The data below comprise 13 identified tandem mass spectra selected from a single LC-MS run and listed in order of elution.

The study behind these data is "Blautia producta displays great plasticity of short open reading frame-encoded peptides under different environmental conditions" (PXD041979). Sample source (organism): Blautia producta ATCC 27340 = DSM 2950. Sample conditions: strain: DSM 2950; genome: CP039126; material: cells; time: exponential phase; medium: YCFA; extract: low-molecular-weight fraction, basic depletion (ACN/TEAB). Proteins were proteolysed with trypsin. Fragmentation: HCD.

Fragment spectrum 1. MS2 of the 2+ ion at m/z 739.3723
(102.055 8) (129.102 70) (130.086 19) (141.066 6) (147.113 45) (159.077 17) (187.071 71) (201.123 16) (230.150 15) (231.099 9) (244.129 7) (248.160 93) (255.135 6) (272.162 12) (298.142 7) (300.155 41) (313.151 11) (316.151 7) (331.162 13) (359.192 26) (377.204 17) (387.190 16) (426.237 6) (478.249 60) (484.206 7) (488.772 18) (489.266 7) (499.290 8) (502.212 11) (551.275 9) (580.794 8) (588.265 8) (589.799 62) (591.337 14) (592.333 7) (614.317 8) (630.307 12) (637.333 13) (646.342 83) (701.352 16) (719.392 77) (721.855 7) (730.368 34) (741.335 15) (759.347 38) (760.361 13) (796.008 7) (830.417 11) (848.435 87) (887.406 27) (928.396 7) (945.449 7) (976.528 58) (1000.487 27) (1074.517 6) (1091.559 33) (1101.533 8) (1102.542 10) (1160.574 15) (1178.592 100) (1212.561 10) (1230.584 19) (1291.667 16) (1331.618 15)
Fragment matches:
  1178.592 y11+
  248.160 y2+
  848.435 y8+
  646.342 y12++
  719.392 y7+
  187.071 b2+
  129.102 y1-H2O+
  589.799 y11++
  478.249 y4+
  976.528 y9+
  147.113 y1+
  300.155 b3+
  759.347 b7+
  730.368 prec-H2O++
  1091.559 y10+
  887.406 b9+
  1000.487 b10+
  359.192 y3-H2O+
  130.086 y1-NH3+
  1230.584 b12+
  488.772 y9++
  377.204 y3+
  159.077 a2+
  201.123 internal IS
  387.190 b4+
  1291.667 y12+
  1160.574 y11-H2O+
  741.335 b7-H2O+
  230.150 y2-H2O+
  1331.618 b13+
  591.337 y5+
  637.333 y12-H2O++
  331.162 internal SDK
  630.307 b6+
  272.162 a3+
  313.151 internal SDK-H2O
  830.417 y8-H2O+
  502.212 b5+
  1102.542 b11+ isotope
  1212.561 b12-H2O+
  551.275 b11++
  231.099 internal TE
  1101.533 b11+
  580.794 y11-H2O++
  102.055 imm. E
  244.129 internal DK
  484.206 b5-H2O+
  316.151 internal ISD
  1074.517 y10-NH3+
Sequences that fit:
1) GEISDKEGAITETK | very strong

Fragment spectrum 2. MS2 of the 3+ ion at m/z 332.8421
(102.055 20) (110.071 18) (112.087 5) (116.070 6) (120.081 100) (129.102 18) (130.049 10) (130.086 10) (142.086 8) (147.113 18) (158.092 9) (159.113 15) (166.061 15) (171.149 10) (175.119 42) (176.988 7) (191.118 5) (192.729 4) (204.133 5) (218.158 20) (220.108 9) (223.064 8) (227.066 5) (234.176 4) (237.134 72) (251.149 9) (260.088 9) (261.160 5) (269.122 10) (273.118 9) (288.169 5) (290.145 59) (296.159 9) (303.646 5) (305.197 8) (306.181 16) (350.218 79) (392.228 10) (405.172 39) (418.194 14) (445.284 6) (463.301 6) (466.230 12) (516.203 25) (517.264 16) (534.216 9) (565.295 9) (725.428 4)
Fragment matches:
  350.218 b3+
  237.134 b2+
  290.145 y2+
  175.119 y1+
  405.172 y3+
  516.203 y4-H2O+
  102.055 imm. E
  110.071 imm. H
  158.092 y1-NH3+
  534.216 y4+
  251.149 internal HL
  273.118 y2-NH3+
  463.301 b4+
  112.087 imm. R-NH3
Sequences that fit:
1) VHLLEDDR | very strong

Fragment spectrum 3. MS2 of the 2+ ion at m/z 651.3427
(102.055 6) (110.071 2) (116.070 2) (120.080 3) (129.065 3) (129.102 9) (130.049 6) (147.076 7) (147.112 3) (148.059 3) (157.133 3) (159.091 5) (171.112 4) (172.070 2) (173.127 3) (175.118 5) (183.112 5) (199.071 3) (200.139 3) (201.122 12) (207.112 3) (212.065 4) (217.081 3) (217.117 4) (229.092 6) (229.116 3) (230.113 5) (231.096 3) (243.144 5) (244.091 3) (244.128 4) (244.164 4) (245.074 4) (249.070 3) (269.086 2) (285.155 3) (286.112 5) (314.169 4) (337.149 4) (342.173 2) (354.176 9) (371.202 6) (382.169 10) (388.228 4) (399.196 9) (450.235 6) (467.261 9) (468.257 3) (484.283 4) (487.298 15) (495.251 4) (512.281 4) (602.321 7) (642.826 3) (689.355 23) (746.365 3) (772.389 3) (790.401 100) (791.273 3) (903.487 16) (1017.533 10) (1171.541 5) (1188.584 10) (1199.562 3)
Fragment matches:
  790.401 y7+
  689.355 y6+
  903.487 y8+
  487.298 y4+
  382.169 b4-NH3+
  1188.584 y11+
  1017.533 y9+
  399.196 b4+
  602.321 y5+
  229.092 internal NN
  371.202 y3-NH3+
  175.118 y1+
  286.112 internal GNN
  484.283 a5+
  512.281 b5+
  388.228 y3+
  171.112 b2+
  495.251 b5-NH3+
  285.155 b3+
  642.826 prec-NH3++
  772.389 y7-H2O+
  172.070 internal GN
  342.173 internal NNI
Sequences that fit:
1) IGNNITSDVNVR | very strong

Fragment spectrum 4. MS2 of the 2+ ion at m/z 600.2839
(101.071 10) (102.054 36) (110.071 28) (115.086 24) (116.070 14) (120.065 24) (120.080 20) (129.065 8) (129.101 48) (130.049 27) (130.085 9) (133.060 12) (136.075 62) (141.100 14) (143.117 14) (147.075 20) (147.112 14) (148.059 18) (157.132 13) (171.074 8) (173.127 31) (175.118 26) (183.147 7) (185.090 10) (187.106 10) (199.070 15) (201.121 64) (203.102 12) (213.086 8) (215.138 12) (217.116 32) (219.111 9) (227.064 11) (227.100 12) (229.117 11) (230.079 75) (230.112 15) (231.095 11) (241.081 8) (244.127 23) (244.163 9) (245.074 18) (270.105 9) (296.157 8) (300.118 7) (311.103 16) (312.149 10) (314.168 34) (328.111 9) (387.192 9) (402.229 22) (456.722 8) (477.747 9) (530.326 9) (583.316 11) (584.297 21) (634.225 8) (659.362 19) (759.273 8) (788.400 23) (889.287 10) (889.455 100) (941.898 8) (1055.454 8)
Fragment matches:
  889.455 y7+
  136.075 imm. Y
  102.054 imm. E
  175.118 y1+
  788.400 y6+
  659.362 y5+
  311.103 b2+
  530.326 y4+
Sequences that fit:
1) YM[Oxidation]TEEEILR | very strong

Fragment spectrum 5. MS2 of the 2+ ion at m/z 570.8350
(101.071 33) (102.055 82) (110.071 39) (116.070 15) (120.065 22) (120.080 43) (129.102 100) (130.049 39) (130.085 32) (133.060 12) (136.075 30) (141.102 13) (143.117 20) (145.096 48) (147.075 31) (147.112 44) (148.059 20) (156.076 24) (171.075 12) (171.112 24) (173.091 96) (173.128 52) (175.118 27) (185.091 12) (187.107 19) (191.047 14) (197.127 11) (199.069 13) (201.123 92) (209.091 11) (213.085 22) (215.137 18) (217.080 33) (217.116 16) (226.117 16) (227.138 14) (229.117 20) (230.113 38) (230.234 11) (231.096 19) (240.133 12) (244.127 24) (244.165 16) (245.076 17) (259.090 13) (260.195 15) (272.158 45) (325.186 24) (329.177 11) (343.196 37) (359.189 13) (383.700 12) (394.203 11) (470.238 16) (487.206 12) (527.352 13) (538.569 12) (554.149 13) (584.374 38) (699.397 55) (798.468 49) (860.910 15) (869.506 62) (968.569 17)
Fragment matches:
  129.102 y1-H2O+
  173.091 b2+
  869.506 y9+
  699.397 y7+
  798.468 y8+
  145.096 a2+
  272.158 b3+
  147.112 y1+
  584.374 y6+
  343.196 b4+
  130.085 y1-NH3+
  325.186 b4-H2O+
  968.569 y10+
  244.165 a3+
  226.117 internal GPA
  260.195 y2+
  527.352 y5+
Sequences that fit:
1) TAVAVDGPAVIK | very strong

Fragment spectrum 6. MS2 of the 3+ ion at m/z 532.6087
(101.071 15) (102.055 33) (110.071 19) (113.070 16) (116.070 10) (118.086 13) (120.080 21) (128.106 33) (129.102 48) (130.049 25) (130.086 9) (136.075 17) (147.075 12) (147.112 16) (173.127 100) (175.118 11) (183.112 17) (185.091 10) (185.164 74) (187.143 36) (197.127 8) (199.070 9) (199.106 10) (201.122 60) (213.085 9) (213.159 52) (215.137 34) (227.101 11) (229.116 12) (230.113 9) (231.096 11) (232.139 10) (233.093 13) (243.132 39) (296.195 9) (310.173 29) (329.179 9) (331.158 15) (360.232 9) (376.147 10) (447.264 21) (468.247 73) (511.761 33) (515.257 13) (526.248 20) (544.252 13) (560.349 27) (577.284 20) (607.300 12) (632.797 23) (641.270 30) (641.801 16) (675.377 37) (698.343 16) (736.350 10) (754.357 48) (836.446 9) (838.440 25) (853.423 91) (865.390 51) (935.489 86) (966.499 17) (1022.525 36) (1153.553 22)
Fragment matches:
  173.127 a2+
  935.489 y8+
  468.247 y8++
  201.122 b2+
  243.132 internal IE
  675.377 y6+
  187.143 internal TI-CO
  1022.525 y9+
  215.137 internal TI
  511.761 y9++
  102.055 imm. E
  560.349 y5+
  838.440 y7+
  632.797 y11-H2O++
  1153.553 y10+
  447.264 y4+
  577.284 y10++
  136.075 imm. Y
  183.112 b2-H2O+
  641.801 y11++
  698.343 y12++
  229.116 internal DL
  175.118 y1+
  232.139 y2+
  376.147 internal PYD
  185.091 internal SP
  296.195 b3-H2O+
  360.232 y3+
  329.179 y6-H2O++
  197.127 internal TI-H2O
Sequences that fit:
1) VTIEMSPYDLSKGR | very strong

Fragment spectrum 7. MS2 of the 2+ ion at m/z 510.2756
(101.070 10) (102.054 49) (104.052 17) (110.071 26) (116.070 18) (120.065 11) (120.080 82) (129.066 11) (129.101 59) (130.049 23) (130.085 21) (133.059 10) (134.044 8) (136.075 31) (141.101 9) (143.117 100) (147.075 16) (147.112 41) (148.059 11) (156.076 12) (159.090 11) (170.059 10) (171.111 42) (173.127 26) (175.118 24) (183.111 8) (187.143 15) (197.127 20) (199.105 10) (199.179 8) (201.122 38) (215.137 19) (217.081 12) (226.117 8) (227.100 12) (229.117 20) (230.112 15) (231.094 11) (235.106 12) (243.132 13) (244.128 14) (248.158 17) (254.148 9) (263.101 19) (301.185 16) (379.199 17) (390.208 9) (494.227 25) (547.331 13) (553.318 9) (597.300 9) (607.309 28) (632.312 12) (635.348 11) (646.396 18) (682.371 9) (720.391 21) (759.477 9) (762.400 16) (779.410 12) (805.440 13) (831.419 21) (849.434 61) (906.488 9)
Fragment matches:
  143.117 a2+
  849.434 y7+
  129.101 y1-H2O+
  102.054 imm. E
  171.111 b2+
  147.112 y1+
  607.309 y5+
  494.227 y4+
  130.085 y1-NH3+
  720.391 y6+
  831.419 y7-H2O+
  104.052 imm. M
  248.158 y2+
  379.199 y3+
Sequences that fit:
1) AVELIDMTK | very strong

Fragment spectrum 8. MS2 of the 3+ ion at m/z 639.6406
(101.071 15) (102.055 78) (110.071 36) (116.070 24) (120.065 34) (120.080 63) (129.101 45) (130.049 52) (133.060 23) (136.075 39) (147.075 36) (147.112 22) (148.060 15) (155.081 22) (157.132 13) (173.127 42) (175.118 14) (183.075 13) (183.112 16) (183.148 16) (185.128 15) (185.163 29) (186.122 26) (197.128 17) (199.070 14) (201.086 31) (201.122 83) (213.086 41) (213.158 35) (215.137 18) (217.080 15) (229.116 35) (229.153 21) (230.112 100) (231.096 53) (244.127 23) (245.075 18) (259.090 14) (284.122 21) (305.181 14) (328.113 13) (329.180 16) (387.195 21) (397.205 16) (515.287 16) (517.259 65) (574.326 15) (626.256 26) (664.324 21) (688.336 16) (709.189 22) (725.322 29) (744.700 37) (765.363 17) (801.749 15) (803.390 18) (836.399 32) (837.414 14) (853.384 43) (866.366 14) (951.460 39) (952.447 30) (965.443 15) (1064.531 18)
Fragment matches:
  102.055 imm. E
  517.259 y5+
  120.080 imm. F
  129.101 y1-H2O+
  853.384 b7+
  110.071 imm. H
  836.399 y8+
  952.447 b8+
  725.322 b6+
  626.256 b5+
  116.070 y2-NH3++
  147.112 y1+
  664.324 y6+
  1064.531 y10+
  765.363 y7+
  101.071 imm. Q
  965.443 y9+
  305.181 y3+
Sequences that fit:
1) DMIHEVQVEATFPDGTK | very strong

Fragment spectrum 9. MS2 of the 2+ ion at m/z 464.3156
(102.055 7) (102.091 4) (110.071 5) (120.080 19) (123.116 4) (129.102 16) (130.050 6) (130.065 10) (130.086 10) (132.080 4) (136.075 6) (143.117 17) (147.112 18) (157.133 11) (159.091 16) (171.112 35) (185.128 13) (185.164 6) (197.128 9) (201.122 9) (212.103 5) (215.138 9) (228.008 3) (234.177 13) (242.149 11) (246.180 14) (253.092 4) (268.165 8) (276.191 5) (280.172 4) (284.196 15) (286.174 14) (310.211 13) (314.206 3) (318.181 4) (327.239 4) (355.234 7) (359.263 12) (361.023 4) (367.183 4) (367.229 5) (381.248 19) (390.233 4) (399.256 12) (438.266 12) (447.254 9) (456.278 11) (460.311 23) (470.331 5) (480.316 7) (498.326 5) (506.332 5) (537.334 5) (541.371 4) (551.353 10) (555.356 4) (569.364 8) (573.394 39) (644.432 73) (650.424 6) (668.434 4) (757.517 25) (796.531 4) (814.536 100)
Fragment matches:
  814.536 y8+
  644.432 y6+
  573.394 y5+
  171.112 b2+
  757.517 y7+
  460.311 y4+
  147.112 y1+
  143.117 a2+
  129.102 y1-H2O+
  284.196 b3+
  246.180 y2+
  286.174 internal ALT
  185.128 internal LA
  359.263 y3+
  399.256 y8-NH3++
  242.149 internal GLA
  157.133 internal LA-CO
  551.353 b6-H2O+
  130.086 y1-NH3+
  215.138 internal LT
  197.128 internal LT-H2O
  268.165 internal ALT-H2O
  569.364 b6+
  355.234 b4+
  541.371 a6+
  327.239 a4+
  796.531 y8-H2O+
  314.206 y6-NH3++
Sequences that fit:
1) LGLALTLVK | very strong

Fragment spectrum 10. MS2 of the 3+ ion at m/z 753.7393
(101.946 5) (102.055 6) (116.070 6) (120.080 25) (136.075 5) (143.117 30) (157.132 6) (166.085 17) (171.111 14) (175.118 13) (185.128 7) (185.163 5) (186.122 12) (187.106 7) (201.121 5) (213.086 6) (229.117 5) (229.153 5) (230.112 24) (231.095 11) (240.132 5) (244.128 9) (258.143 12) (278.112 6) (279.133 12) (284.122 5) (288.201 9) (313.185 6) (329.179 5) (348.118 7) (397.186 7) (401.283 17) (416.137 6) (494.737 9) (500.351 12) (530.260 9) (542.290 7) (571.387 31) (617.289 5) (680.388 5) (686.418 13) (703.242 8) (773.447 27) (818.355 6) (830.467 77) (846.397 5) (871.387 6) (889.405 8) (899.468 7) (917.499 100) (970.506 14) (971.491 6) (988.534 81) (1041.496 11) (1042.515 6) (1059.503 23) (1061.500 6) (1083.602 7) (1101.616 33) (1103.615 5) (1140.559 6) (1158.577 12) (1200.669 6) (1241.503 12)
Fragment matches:
  917.499 y9+
  988.534 y10+
  830.467 y8+
  1101.616 y11+
  571.387 y5+
  143.117 a2+
  773.447 y7+
  230.112 internal QT
  1059.503 b11+
  401.283 y3+
  171.111 b2+
  686.418 y6+
  175.118 y1+
  500.351 y4+
  258.143 b3+
  1158.577 b12+
  1041.496 b11-H2O+
  244.128 internal TAA
  288.201 y2+
  1083.602 y11-H2O+
  348.118 internal SME
  185.128 internal LA
  157.132 internal LA-CO
  102.055 imm. E
  313.185 internal AAAV
  1140.559 b12-H2O+
  201.121 internal IS
  846.397 b8+
  617.289 b6+
  329.179 internal VQT
  240.132 b3-H2O+
  229.117 internal EV
Sequences that fit:
1) GISMEVQTAAAVLASGSDAVILR | very strong

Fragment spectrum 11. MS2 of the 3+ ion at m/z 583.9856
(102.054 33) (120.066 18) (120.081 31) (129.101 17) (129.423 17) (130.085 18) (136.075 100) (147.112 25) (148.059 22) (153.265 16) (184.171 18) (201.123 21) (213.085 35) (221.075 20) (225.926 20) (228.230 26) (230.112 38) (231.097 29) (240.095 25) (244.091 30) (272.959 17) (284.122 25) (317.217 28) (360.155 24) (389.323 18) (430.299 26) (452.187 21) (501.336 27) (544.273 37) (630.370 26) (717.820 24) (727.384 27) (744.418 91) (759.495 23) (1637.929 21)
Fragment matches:
  136.075 imm. Y
  744.418 y7+
  544.273 b5+
  213.085 internal PD
  102.054 imm. E
  120.081 imm. F
  244.091 internal NE
  317.217 y3+
  501.336 y5+
  430.299 y4+
  284.122 b3+
  147.112 y1+
  360.155 internal PDF
  201.123 internal LS
  130.085 y1-NH3+
  129.101 y1-H2O+
Sequences that fit:
1) APDFILSYVNEAIGLK | very strong

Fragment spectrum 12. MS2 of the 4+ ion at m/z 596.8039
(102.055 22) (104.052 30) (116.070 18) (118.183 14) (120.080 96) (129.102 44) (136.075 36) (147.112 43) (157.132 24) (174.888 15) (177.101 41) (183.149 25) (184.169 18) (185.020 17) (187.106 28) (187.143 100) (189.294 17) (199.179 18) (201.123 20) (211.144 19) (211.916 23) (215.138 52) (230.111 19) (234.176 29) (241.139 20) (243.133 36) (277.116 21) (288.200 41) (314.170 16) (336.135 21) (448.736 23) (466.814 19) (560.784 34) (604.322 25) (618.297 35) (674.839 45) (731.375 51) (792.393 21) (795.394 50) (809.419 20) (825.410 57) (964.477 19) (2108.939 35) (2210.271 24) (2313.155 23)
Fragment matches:
  187.143 a2+
  120.080 imm. F
  825.410 y15++
  215.138 b2+
  731.375 y13++
  795.394 prec+++
  674.839 y12++
  129.102 y1-H2O+
  147.112 y1+
  243.133 internal LE
  618.297 y11++
  560.784 y10++
  104.052 imm. M
  604.322 y5+
  102.055 imm. E
  792.393 b7+
  336.135 internal MFG
Sequences that fit:
1) TILEMFGMILDGCKDLEEAKK | strong

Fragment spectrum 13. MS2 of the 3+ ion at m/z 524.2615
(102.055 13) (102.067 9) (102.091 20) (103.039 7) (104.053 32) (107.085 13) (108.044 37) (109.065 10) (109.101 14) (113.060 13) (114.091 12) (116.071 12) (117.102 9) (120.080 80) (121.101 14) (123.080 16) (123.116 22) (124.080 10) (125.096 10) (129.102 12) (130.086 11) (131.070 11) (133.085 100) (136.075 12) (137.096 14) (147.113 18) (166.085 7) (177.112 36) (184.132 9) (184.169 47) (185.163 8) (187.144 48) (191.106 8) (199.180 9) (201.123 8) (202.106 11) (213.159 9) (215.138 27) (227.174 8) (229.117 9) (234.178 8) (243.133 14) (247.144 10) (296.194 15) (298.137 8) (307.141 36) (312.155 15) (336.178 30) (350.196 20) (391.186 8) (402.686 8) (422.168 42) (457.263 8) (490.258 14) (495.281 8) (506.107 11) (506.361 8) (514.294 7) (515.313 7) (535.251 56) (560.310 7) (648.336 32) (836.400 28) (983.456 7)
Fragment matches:
  120.080 imm. F
  535.251 y5+
  187.144 a2+
  422.168 y4+
  307.141 y3+
  104.053 imm. M
  648.336 y6+
  836.400 y8+
  215.138 b2+
  147.113 y1+
  102.055 imm. E
  129.102 y1-H2O+
  130.086 y1-NH3+
  457.263 b4+
  983.456 y9+
Sequences that fit:
1) TILEMFGMILDGCK | strong